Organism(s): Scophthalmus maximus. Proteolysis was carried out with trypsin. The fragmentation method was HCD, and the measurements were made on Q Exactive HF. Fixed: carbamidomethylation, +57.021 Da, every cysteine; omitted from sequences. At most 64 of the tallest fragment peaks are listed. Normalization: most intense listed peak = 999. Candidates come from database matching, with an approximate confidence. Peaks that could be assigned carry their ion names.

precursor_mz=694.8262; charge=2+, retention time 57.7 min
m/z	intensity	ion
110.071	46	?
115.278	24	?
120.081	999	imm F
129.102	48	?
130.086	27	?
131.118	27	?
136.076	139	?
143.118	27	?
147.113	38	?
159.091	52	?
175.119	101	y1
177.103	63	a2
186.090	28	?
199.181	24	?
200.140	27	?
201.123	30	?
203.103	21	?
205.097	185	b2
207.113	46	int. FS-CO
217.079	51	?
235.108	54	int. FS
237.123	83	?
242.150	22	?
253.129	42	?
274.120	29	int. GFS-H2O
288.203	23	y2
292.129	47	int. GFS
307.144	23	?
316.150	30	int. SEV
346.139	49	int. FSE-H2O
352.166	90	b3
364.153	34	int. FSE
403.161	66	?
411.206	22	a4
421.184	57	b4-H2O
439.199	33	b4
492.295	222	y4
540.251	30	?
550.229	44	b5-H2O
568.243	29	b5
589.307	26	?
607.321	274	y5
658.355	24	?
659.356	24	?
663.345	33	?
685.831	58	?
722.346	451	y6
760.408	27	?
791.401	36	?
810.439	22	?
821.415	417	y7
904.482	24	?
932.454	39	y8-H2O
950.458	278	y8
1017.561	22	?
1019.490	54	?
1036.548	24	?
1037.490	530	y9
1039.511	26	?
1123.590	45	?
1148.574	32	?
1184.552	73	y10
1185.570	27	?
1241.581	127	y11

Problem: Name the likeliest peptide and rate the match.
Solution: FGFSEVDN[+0.9840]GFLR
How sure: 99%
Also possible: none in contention

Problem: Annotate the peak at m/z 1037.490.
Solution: The peak at m/z 1037.490 comes from y9, that is, the last 9 residues (SEVDNGFLR), charge 1+.